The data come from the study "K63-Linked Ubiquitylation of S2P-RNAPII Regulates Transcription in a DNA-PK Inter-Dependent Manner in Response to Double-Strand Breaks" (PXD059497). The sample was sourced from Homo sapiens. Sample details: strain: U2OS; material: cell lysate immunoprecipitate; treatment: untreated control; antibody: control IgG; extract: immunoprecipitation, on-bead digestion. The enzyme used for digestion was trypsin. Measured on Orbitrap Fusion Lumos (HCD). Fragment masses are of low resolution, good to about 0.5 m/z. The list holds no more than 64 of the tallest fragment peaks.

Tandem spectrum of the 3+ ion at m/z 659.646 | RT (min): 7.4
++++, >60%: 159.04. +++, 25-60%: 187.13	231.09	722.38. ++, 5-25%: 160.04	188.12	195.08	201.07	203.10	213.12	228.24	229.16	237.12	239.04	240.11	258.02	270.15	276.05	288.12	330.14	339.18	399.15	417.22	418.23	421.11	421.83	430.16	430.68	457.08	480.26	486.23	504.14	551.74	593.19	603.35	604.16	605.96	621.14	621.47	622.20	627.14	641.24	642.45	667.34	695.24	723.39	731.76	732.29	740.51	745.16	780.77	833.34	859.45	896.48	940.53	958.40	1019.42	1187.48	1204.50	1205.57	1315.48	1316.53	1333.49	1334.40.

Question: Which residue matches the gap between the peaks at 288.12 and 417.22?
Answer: The residue matching the gap of 129.10 is glutamate (E), residue mass 129.04.

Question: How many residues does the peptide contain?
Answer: The peptide has 18 residues.

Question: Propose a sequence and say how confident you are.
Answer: SVTEVKEMDVHTGSNSEK
Estimated probability: 99%

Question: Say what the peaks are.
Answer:
ion	m/z
a2	159.04
y7	722.38
b2	187.13
y7 M+1	723.39
y8 2+	430.16
y8	859.45
b4-H2O	399.15
b4	417.22
y11	1204.50
y13 2+	731.76
b3-H2O	270.15
y12 2+	667.34
y11 M+1	1205.57
y9	958.40
b3	288.12
y2	276.05
y12-NH3	1316.53
y4 2+	239.04
y11-NH3	1187.48
y9-H2O	940.53
b9	1019.42
y12	1333.49

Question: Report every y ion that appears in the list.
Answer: y2, y4, y7, y8, y9, y11, y12 and y13.